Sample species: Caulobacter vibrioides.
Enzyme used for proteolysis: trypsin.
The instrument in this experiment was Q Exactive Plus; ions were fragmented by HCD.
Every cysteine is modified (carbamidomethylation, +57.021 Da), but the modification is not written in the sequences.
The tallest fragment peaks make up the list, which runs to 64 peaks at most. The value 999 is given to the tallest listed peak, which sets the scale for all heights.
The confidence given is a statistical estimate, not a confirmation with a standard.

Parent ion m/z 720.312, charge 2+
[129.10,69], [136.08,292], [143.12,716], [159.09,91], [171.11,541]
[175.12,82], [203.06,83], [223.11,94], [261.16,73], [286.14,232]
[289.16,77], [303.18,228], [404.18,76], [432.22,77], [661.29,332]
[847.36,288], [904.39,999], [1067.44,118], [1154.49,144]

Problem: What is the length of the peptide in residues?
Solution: It contains 13 residues.

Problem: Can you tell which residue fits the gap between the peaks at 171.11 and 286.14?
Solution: Peak-to-peak difference 115.03; matches aspartate (D), residue mass 115.03.

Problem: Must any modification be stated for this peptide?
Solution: No, nothing to report.

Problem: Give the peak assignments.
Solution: 904.39 = y8; 143.12 = a2; 171.11 = b2; 661.29 = y6; 136.08 = imm. Y; 847.36 = y7; 286.14 = b3; 303.18 = y3; 1154.49 = y10; 1067.44 = y9; 159.09 = imm. W; 203.06 = DS internal; 175.12 = y1; 432.22 = y4

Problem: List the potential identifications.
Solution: GLDSYGWNDEGAR
Estimated probability: 0.99
Also possible: n/a

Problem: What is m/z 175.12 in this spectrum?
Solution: The peak at m/z 175.12 is y1: the last residue (R), charge 1+.

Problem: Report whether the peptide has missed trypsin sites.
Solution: Count: 0.

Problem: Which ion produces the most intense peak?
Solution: m/z 904.39 is labelled y8, which refers to the last 8 residues (GWNDEGAR), charge 1+.

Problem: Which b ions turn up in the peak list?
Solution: b2 and b3.